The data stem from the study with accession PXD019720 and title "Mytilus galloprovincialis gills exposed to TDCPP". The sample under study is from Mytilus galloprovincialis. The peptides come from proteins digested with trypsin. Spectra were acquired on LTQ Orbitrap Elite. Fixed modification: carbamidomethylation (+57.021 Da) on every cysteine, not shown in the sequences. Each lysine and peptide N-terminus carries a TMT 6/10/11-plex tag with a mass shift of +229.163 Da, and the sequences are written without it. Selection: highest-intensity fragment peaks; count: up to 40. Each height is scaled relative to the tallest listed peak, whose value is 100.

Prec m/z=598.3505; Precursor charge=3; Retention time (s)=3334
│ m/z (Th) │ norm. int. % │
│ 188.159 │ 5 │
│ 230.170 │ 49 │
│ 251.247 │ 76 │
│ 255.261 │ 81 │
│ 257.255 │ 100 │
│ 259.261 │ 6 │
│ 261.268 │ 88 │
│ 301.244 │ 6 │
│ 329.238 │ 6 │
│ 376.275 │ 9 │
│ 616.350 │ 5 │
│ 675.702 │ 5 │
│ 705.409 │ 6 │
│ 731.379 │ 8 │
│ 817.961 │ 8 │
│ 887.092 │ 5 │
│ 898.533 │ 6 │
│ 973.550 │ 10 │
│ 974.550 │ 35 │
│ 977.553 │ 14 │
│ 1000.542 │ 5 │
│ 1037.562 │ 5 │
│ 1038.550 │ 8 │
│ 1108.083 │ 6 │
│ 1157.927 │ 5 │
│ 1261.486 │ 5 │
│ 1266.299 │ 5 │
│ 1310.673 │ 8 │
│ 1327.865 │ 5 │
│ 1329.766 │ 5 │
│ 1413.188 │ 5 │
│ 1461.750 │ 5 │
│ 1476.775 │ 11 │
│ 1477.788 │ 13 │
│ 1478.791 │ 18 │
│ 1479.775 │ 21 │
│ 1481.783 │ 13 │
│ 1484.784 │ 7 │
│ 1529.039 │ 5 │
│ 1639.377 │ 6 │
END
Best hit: VSAEDKGTGNK (high)
Modified residues: only the fixed ones; Precursor mass error: -0.1 ppm; Explained intensity: 13%; Backbone bonds with an ion: 5 of 10; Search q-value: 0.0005; Observed mass: 1792.030 Da; Order taken from the database: S2-E4, G7-N10
Identified fragments: y1 (376.275), y5 (705.409), b1 (329.238), b4 (616.350), b5 (731.379), a1 (301.244), intact tag (230.170)